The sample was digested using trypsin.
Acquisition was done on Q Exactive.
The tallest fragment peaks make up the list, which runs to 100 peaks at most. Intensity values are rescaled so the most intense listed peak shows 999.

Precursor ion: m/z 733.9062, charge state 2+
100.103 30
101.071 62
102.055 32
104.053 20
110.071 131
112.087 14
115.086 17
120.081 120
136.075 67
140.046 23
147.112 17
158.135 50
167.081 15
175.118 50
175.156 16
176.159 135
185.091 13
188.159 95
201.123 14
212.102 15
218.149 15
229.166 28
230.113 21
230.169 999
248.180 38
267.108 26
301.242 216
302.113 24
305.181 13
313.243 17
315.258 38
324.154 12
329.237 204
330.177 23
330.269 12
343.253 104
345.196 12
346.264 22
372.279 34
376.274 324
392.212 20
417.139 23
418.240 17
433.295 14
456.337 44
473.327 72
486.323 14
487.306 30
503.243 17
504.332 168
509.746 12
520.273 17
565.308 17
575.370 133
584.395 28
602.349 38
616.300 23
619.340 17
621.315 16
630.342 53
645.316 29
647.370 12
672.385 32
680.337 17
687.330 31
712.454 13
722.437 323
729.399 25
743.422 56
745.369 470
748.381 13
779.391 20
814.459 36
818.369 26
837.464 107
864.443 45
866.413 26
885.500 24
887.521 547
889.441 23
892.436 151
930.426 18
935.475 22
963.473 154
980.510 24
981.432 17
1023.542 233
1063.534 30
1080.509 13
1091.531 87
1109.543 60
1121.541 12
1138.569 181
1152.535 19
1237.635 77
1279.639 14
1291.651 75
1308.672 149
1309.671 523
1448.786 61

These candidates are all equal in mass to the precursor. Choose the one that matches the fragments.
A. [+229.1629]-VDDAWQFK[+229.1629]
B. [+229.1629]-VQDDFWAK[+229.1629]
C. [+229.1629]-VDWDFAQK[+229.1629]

C
Compare the matched b and y ions: 6 for A, 4 for B and 13 for C.

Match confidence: 99%
Annotation:
376.274  y1
504.332  y2
575.370  y3
722.437  y4
837.464  y5
1023.542  y6
1138.569  y7
329.237  b1
630.342  b3
745.369  b4
892.436  b5
963.473  b6
1091.531  b7
486.323  y2-H2O
487.306  y2-NH3
1121.541  y7-NH3
301.242  a1
602.349  a3
864.443  a5
935.475  a6
1063.534  a7
417.139  internal DWD
101.071  Q immonium
120.081  F immonium
230.169  cleaved tag